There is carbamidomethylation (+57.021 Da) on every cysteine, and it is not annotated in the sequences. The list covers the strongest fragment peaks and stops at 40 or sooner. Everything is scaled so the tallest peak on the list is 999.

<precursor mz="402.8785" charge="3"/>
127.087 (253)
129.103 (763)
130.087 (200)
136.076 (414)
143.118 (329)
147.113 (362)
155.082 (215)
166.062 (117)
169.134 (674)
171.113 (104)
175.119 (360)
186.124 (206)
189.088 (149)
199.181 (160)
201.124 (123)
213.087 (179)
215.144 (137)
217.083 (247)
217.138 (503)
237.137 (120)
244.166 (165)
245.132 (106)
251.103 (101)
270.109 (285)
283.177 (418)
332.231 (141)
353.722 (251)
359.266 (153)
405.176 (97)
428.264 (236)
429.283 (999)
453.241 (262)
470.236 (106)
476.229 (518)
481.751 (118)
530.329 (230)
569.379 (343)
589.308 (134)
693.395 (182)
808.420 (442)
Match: IMGPN(+0.98)YTPGKK
Estimated confidence: almost certain
Other possibilities: nothing close
Modified residues: deamidation on N5; Monoisotopic mass: 1205.6114 Da; Mass error: +1.8 ppm; Share of listed intensity explained: 51%; Bond coverage: 8 of 10; Source protein: Elongation factor 2 (EEF2, P13639); Position in protein: 429-439; Measured neutral mass: 1205.614 Da; Order not fixed by the main ion series: I1-M2, G9-K10
Fragment annotation:
- 147.11: y1
- 332.23: y3
- 429.28: y4
- 215.14: y4(2+)
- 530.33: y5
- 693.40: y6
- 808.42: y7
- 453.24: y8(2+)
- 481.75: y9(2+)
- 245.13: b2
- 129.10: y1-H2O
- 130.09: y1-NH3
- 217.14: a2
- 270.11: GPN(+0.98) internal
- 283.18: PGK internal
- 136.08: immonium Y

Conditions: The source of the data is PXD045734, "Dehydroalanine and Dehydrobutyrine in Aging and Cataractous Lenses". Material from Homo sapiens was analysed. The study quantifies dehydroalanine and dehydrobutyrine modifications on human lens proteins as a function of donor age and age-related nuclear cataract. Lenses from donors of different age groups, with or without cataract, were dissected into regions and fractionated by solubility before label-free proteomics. Experimental condition: material: lens fiber cells; extract: urea-insoluble fraction. Digestion protease: trypsin. Spectra from Q Exactive, fragmentation method HCD.